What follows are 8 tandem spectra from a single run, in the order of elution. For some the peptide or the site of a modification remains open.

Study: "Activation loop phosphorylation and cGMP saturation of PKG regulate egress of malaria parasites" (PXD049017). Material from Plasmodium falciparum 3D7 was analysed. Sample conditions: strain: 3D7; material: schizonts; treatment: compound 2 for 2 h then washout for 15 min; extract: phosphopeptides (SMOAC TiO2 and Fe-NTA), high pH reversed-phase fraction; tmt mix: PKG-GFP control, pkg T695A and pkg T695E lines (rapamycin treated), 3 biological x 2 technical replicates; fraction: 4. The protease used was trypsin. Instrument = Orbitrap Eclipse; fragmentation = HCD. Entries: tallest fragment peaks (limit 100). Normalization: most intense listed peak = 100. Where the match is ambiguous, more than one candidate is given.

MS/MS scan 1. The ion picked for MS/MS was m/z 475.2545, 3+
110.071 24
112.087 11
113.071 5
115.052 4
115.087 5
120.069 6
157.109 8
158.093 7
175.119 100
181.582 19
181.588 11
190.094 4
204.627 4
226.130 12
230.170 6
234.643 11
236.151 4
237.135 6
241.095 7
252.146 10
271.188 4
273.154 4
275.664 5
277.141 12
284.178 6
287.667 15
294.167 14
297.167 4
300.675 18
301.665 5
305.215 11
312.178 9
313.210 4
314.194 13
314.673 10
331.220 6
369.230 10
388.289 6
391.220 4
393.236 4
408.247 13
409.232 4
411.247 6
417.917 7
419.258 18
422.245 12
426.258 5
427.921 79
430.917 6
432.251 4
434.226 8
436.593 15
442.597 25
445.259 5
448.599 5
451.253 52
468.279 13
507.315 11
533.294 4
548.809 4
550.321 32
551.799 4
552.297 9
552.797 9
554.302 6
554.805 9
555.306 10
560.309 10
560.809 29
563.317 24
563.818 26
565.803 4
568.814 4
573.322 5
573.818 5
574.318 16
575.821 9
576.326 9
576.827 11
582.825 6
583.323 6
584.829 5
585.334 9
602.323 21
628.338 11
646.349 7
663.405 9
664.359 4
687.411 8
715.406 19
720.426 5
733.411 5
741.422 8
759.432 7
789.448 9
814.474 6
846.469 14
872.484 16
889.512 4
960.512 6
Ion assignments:
- y1 +R, 175.119
- y2 +R, 331.220
- y3 +H, 468.279
- y3²⁺, 234.643
- y4²⁺ +V, 284.178
- y6²⁺ +GL, 369.230
- b1 +(+304.21)-N, 419.258
- y1-H2O, 157.109
- y1-NH3, 158.093
- y2-H2O, 313.210
- y2-NH3, 314.194
- y3-NH3, 451.253
- y3-NH3²⁺, 226.130
- y4-NH3, 550.321
- y4-NH3²⁺, 275.664
- y5-NH3, 663.405
- y6-NH3, 720.426
- b4-H3PO4, 646.349
- b5-H3PO4, 759.432
- p-H3PO4³⁺, 442.597
- internal VHR, 393.236
- immonium H, 110.071
- immonium R-NH3, 112.087
- intact tag, 305.215
Top candidate: (+304.21)-NTS(+79.97)GLVHRR
Match probability: 65%
Alternative assignments: (+304.21)-NT(+79.97)SGLVHRR (35%)
The peaks do not settle the modification site.
Precursor neutral mass: 1422.742 Da

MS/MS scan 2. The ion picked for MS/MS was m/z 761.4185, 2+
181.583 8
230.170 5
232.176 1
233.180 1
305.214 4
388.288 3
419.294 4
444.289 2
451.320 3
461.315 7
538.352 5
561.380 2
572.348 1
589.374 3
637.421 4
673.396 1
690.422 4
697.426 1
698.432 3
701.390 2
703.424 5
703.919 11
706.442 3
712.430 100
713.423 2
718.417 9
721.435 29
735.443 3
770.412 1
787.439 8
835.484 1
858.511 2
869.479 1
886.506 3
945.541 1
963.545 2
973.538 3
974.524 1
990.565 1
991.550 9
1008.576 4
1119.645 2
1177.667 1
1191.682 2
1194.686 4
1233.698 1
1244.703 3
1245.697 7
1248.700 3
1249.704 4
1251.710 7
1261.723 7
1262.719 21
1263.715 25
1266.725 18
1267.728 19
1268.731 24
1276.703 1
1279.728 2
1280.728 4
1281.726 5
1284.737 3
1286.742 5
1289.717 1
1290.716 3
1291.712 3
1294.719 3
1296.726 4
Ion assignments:
- y1 +K(+304.21), 451.320
- y2 +S, 538.352
- y3 +V, 637.421
- b1 +(+304.21)-R, 461.315
- b2 +Q, 589.374
- b3 +E, 718.417
- y4-H3PO4, 706.442
- y5-H3PO4, 835.484
- y6-H3PO4, 963.545
- b2-NH3, 572.348
- b3-NH3, 701.390
- b4-H3PO4, 787.439
- b5-H3PO4, 886.506
- b6-H3PO4, 973.538
- a2, 561.380
- a3, 690.422
- p-H3PO4²⁺, 712.430
- intact tag, 305.214
Top candidate: (+304.21)-RQES(+79.97)VSK(+304.21)
Match probability: 99%
Modifications: a TMTpro tag on the N-terminus, phosphorylation on S4 and a TMTpro tag on K7 | Precursor error: +1.0 ppm | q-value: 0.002 | Precursor neutral mass: 1520.822 Da

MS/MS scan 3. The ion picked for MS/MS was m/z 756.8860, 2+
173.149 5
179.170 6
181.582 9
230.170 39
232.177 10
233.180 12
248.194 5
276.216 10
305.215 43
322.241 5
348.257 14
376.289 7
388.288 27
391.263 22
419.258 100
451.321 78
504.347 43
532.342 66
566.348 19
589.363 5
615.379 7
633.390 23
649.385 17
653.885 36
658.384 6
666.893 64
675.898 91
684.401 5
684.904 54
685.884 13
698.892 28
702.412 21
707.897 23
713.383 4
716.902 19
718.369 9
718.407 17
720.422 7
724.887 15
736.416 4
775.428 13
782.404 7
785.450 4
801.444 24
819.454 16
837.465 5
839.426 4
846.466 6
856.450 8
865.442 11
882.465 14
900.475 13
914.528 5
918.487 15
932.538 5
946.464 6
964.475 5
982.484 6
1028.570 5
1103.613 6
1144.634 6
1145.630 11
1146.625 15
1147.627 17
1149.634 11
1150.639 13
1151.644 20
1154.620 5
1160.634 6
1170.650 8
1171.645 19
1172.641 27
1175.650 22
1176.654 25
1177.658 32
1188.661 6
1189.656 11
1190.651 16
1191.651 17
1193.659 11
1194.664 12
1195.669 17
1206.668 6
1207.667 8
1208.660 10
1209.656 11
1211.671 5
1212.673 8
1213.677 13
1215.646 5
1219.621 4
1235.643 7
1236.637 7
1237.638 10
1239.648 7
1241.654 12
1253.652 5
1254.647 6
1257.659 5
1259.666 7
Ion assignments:
- y1 +K(+304.21), 451.321
- y2 +D, 566.348
- y3 +M(+15.99), 713.383
- b1 +(+304.21)-N, 419.258
- b2 +I, 532.342
- b3 +T, 633.390
- y3-CH4SO, 649.385
- y4-H3PO4, 782.404
- b3-H2O, 615.379
- b4-H3PO4, 702.412
- b6-H3PO4, 964.475
- a1, 391.263
- a2, 504.347
- p-H3PO4²⁺, 707.897
- p-CH4SO²⁺, 724.887
- intact tag, 305.215
Top candidate: (+304.21)-NITS(+79.97)M(+15.99)DK(+304.21)
Match probability: 98%
Modifications: a TMTpro tag on the N-terminus, phosphorylation on S4, oxidation on M5 and a TMTpro tag on K7 | Precursor error: +1.5 ppm | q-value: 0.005 | Precursor neutral mass: 1511.757 Da

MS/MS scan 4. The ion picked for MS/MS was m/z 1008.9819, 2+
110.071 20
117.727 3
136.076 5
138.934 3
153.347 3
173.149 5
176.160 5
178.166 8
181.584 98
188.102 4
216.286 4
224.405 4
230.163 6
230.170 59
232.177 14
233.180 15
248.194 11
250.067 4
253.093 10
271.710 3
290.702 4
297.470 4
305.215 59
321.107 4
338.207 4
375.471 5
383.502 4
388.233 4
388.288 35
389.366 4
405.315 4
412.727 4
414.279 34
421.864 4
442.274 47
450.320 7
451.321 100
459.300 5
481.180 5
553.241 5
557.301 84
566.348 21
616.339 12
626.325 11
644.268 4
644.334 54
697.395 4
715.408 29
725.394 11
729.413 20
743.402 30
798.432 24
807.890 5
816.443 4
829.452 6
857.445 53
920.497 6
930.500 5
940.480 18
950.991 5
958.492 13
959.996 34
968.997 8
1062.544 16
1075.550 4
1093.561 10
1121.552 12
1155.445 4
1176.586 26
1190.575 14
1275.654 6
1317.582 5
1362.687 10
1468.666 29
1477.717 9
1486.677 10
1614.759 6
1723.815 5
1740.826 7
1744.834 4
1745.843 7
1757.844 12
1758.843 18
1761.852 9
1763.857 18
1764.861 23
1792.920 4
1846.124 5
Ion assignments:
- y1 +K(+304.21), 451.321
- y2 +D, 566.348
- y3 +Y, 729.413
- b1 +(+304.21)-H, 442.274
- b2 +D, 557.301
- b3 +S, 644.334
- b4 +V, 743.402
- b5 +N, 857.445
- b6 +T, 958.492
- b7 +Y, 1121.552
- y4-H3PO4, 798.432
- y6-H3PO4, 1062.544
- y7-H3PO4, 1176.586
- y8-H3PO4, 1275.654
- y9-H3PO4, 1362.687
- y10-H3PO4, 1477.717
- b3-H2O, 626.325
- b4-H2O, 725.394
- b6-H2O, 940.480
- b8-H3PO4, 1190.575
- b10-H3PO4, 1468.666
- a1, 414.279
- a3, 616.339
- a4, 715.408
- a5, 829.452
- a6, 930.500
- a7, 1093.561
- p-H3PO4²⁺, 959.996
- immonium H, 110.071
- immonium Y, 136.076
- intact tag, 305.215
Top candidate: (+304.21)-HDSVNTYS(+79.97)YDK(+304.21)
Match probability: 99%
Modifications: a TMTpro tag on the N-terminus, phosphorylation on S8 and a TMTpro tag on K11 | Precursor error: +0.3 ppm | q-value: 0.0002 | Precursor neutral mass: 2015.949 Da

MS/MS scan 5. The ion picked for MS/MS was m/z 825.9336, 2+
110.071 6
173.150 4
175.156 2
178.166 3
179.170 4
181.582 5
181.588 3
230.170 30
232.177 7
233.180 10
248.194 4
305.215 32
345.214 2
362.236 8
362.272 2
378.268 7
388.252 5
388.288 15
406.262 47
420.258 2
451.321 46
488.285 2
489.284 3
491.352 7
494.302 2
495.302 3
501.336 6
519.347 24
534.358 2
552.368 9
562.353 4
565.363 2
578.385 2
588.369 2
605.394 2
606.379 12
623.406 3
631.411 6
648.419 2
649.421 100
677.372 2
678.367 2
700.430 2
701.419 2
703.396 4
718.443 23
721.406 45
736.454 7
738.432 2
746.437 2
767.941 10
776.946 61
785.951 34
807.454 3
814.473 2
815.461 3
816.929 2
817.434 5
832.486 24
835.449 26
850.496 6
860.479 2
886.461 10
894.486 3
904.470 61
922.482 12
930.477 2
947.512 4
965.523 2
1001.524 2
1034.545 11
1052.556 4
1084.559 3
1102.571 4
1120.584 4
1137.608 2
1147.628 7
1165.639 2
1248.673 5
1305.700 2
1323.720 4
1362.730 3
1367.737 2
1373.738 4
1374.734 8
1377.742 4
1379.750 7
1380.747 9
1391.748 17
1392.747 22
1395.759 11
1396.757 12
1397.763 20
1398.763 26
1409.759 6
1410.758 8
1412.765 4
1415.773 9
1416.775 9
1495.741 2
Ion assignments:
- y1 +K(+304.21), 451.321
- y2 +T, 552.368
- y3 +P, 649.421
- b1 +(+304.21)-T, 406.262
- b2 +L, 519.347
- b3 +S, 606.379
- b4 +D, 721.406
- b5 +N, 835.449
- y2-H2O, 534.358
- y3-H2O, 631.411
- y4-H3PO4, 718.443
- y5-H3PO4, 832.486
- y6-H3PO4, 947.512
- y7-H3PO4, 1034.545
- y8-H3PO4, 1147.628
- b2-H2O, 501.336
- b3-H2O, 588.369
- b4-H2O, 703.396
- b6-H3PO4, 904.470
- b7-H3PO4, 1001.524
- b8-H3PO4, 1102.571
- a1, 378.268
- a2, 491.352
- a3, 578.385
- a5, 807.454
- p-H3PO4²⁺, 776.946
- p-H2O²⁺, 816.929
- intact tag, 305.215
Top candidate: (+304.21)-TLSDNS(+79.97)PTK(+304.21)
Match probability: 99%
Modifications: a TMTpro tag on the N-terminus, phosphorylation on S6 and a TMTpro tag on K9 | Precursor error: +0.2 ppm | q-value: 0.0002 | Precursor neutral mass: 1649.853 Da

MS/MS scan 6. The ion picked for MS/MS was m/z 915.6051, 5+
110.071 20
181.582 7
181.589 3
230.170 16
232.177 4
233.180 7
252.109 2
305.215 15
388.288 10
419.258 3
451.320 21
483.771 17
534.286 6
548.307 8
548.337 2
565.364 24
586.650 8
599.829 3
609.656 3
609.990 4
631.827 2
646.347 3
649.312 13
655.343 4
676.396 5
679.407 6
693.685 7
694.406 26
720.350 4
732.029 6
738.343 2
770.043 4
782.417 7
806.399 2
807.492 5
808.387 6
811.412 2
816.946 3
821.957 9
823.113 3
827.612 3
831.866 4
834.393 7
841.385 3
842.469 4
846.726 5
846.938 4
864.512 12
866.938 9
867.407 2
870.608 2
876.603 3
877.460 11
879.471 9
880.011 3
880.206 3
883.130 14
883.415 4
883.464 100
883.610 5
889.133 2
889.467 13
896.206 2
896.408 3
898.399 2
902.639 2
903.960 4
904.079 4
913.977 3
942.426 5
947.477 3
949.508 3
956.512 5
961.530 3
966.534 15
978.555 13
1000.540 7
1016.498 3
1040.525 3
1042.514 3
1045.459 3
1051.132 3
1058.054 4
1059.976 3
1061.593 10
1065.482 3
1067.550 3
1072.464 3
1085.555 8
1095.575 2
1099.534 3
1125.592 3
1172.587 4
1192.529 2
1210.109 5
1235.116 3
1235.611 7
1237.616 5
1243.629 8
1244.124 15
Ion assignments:
- y1 +K(+304.21), 451.320
- y2 +N, 565.364
- y3 +E, 694.406
- y4 +I, 807.492
- y5 +G, 864.512
- y6 +N, 978.555
- y7 +M(+15.99), 1125.592
- y8²⁺ +H, 631.827
- b5, 966.534
- b5²⁺, 483.771
- b6 +E, 1095.575
- b8²⁺ +K(+304.21)D, 821.957
- b8³⁺, 548.307
- b9²⁺ +D, 879.471
- b9³⁺, 586.650
- b17³⁺, 898.399
- y2-NH3, 548.337
- y3-H2O, 676.396
- y6-NH3, 961.530
- y7-CH4SO, 1061.593
- y8-CH4SO²⁺, 599.829
- b5-NH3, 949.508
- b10-H3PO4²⁺, 913.977
- immonium H, 110.071
- intact tag, 305.215
Top candidate: (+304.21)-RNIYDEK(+304.21)DDS(+79.97)HDDNDDGDNM(+15.99)ENHM(+15.99)NGIENK(+304.21)
Match probability: 90%
Modifications: a TMTpro tag on the N-terminus, a TMTpro tag on K7, phosphorylation on S10, oxidation on M20, oxidation on M24 and a TMTpro tag on K30 | Precursor error: +0.8 ppm | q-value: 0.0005 | Precursor neutral mass: 4572.989 Da

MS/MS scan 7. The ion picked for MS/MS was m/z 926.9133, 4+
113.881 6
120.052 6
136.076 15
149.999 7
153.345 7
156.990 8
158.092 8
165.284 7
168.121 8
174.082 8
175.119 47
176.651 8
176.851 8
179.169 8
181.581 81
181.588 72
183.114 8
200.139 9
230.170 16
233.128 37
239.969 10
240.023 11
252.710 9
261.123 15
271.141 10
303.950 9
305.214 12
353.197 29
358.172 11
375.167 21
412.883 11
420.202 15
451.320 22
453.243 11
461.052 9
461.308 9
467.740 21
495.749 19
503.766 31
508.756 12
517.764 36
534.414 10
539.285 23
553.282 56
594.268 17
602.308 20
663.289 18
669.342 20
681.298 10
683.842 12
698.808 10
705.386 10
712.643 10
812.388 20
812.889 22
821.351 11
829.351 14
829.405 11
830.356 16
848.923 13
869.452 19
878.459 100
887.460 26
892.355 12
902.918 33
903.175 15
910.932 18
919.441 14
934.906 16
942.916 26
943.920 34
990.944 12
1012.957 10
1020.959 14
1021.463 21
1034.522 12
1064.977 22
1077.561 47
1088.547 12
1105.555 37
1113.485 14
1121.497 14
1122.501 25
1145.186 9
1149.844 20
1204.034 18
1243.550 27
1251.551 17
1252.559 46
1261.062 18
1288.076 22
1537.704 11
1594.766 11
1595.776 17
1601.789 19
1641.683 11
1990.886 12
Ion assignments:
- y1 +R, 175.119
- y3 +NM, 420.202
- y5 +SS, 594.268
- b3 +(+304.21)-RED, 705.386
- b3²⁺, 353.197
- b6 +NNT, 1034.522
- b6²⁺, 517.764
- b7 +A, 1105.555
- b7²⁺, 553.282
- b12²⁺, 812.388
- y1-NH3, 158.092
- y6-H3PO4, 663.289
- y8-H3PO4, 892.355
- y12-H3PO4²⁺, 698.808
- y15-H3PO4²⁺, 829.351
- y17-H3PO4²⁺, 942.916
- y19-H3PO4²⁺, 1020.959
- y21-H3PO4²⁺, 1121.497
- y23-H3PO4²⁺, 1251.551
- b6-H2O²⁺, 508.756
- a7, 1077.561
- internal GVN, 271.141
- internal NSGV, 358.172
- internal PYN, 375.167
- immonium Y, 136.076
- intact tag, 305.214
- b12²⁺ iso1, 812.889
- y19-H3PO4²⁺ iso1, 1021.463
Top candidate: (+304.21)-REDNNTAPYNSGVNLSSSSNFRNDS(+79.97)SSNMR
Match probability: 60%
Alternative assignments: (+304.21)-REDNNTAPYNSGVNLSSSS(+79.97)NFRNDSSSNMR (15%); (+304.21)-REDNNTAPYNSGVNLSSSSNFRNDSSS(+79.97)NMR (5%)
The peaks do not settle the modification site.
Precursor neutral mass: 3703.624 Da

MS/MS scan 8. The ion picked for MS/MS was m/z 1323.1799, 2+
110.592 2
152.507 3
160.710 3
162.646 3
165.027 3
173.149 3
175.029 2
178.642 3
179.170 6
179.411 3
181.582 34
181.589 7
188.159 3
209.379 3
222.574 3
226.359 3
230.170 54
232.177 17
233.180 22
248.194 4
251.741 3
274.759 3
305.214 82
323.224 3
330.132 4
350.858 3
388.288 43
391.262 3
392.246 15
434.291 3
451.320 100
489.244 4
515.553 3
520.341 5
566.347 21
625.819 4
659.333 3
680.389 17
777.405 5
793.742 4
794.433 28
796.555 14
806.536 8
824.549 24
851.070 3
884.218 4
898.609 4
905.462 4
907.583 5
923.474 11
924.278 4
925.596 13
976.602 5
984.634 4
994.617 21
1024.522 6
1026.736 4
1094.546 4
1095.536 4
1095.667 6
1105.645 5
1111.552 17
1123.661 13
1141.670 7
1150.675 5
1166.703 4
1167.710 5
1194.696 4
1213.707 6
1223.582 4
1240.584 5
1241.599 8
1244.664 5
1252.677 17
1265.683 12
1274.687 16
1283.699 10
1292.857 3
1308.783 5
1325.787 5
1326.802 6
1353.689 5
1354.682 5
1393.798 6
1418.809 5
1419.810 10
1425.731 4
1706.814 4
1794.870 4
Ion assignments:
- y1 +K(+304.21), 451.320
- y2 +D, 566.347
- y3 +N, 680.389
- y4 +N, 794.433
- y5 +E, 923.474
- y6 +T, 1024.522
- y7 +S, 1111.552
- y9 +LE, 1353.689
- b1 +(+304.21)-S, 392.246
- b2 +K(+304.21), 824.549
- b3 +T, 925.596
- y1-NH3, 434.291
- y4-NH3, 777.405
- y5-H2O, 905.462
- y8-NH3, 1223.582
- b2-H2O, 806.536
- b3-H2O, 907.583
- b4-H3PO4, 994.617
- b5-H3PO4, 1123.661
- b6-H3PO4, 1194.696
- a2, 796.555
- intact tag, 305.214
- y9 iso1, 1354.682
Top candidate: (+304.21)-SK(+304.21)TS(+79.97)EALESTENNDK(+304.21)
Match probability: 95%
Modifications: a TMTpro tag on the N-terminus, a TMTpro tag on K2, phosphorylation on S4 and a TMTpro tag on K15 | Precursor error: +1.4 ppm | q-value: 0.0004 | Precursor neutral mass: 2644.345 Da